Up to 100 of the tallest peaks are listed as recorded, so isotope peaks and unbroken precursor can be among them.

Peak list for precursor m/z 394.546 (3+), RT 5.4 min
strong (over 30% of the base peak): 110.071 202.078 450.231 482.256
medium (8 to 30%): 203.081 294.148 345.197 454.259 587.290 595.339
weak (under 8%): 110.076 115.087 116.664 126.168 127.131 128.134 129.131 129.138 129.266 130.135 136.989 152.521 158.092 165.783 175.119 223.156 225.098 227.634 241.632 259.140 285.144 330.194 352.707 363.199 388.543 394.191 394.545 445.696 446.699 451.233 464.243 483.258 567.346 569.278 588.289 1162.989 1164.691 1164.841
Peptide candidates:
  [TMT6plex]-DHLHSSTR (secure)
Calculated monoisotopic mass: 1180.6152 Da; Explained intensity: 64%; Backbone bonds with an ion: 6 of 7; Protein: Outer membrane protein/protective antigen OMA87 (EU348_00910, A0A411DHC4); Neutral mass: 1180.616 Da
Labelled peaks: 110.071 Imm-H, 127.131 tag reporter, 128.134 tag reporter, 129.131 tag reporter, 129.138 tag reporter, 130.135 tag reporter, 158.092 y1-NH3, 175.119 y1, 225.098 HS internal, 241.632 b2++, 259.140 y2-NH3, 285.144 y5-H2O++, 294.148 y5++, 345.197 b1, 363.199 y3, 388.543 p-H2O+++, 394.545 p+++, 450.231 y4, 451.233 y4 13C, 454.259 a2, 464.243 b2-H2O, 482.256 b2, 483.258 b2 13C, 567.346 a3, 569.278 y5-H2O, 587.290 y5, 588.289 y5 13C, 595.339 b3

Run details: Derived from Chryseobacterium sp. P567. Conditions of this sample: strain: WX1; material: cells; time: 24 h; medium: doxycycline degradation medium. Enzymatic digestion was performed using trypsin. The measurements used Orbitrap Exploris 480 as the mass spectrometer and HCD for fragmentation.